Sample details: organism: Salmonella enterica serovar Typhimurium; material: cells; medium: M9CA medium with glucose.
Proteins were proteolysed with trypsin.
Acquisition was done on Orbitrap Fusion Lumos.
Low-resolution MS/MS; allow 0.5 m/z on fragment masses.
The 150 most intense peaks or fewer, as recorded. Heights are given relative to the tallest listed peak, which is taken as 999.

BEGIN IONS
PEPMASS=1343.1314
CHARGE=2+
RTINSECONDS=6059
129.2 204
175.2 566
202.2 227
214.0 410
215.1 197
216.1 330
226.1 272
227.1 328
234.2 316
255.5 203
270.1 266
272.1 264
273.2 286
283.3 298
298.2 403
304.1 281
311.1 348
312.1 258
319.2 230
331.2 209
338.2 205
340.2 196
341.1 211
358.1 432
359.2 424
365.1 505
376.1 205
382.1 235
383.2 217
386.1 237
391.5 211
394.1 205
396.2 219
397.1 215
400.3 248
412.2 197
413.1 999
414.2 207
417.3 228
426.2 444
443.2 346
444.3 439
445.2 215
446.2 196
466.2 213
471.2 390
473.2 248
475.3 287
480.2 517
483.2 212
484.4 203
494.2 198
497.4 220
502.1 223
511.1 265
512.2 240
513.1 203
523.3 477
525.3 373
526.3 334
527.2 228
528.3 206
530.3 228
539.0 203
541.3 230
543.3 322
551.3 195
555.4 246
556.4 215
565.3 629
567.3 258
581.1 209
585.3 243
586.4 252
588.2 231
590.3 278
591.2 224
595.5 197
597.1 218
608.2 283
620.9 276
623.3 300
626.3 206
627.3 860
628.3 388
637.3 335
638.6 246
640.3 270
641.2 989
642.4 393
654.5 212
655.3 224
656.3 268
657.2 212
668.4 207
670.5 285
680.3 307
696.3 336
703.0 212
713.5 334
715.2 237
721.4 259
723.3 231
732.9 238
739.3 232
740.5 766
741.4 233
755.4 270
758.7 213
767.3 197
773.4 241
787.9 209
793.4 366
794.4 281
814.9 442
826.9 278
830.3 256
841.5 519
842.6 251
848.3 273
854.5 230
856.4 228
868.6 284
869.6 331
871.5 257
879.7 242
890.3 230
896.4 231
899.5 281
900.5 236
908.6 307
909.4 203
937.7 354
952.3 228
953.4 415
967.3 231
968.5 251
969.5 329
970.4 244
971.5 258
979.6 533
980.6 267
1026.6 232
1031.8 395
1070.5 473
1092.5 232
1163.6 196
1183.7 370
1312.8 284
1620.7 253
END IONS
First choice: DANGINSNETSASLQLTQTLFDMSK, 99%
Error: -4.4 ppm
Fragment annotation: 129.2 [y(1)-H2O]; 234.2 [y(2)]; 273.2 [a(3)]; 340.2 [b(4)-H2O]; 341.1 [b(4)-NH3]; 358.1 [b(4)]; 365.1 [y(3)]; 471.2 [b(5)]; 480.2 [y(4)]; 567.3 [b(6)-H2O]; 585.3 [b(6)]; 627.3 [y(5)]; 628.3 [y(5) isotope]; 655.3 [b(7)-NH3]; 723.3 [y(6)-NH3]; 740.5 [y(6)]; 741.4 [y(6) isotope]; 841.5 [y(7)]; 842.6 [y(7) isotope]; 969.5 [y(8)]; 970.4 [y(8) isotope]; 1070.5 [y(9)]; 1183.7 [y(10)]